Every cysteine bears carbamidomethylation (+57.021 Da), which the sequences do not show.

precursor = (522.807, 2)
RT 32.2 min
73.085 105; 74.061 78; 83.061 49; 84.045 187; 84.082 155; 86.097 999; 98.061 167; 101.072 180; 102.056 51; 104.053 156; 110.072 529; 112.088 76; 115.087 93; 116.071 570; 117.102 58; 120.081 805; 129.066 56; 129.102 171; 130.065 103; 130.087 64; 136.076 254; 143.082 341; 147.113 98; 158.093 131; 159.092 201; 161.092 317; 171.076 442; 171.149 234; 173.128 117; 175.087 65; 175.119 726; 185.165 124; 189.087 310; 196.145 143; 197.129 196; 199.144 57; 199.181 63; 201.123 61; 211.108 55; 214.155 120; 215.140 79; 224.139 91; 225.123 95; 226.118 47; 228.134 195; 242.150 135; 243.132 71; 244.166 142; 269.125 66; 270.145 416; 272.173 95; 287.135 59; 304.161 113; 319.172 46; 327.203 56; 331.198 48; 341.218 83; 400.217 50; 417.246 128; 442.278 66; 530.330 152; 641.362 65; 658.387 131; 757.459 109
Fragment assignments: no ion series assigned
Ranking: unassigned

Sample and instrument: Sample source (organism): Homo sapiens. The sample: material: urinary exosomes. Enzyme: trypsin. Peptide fragmentation: HCD.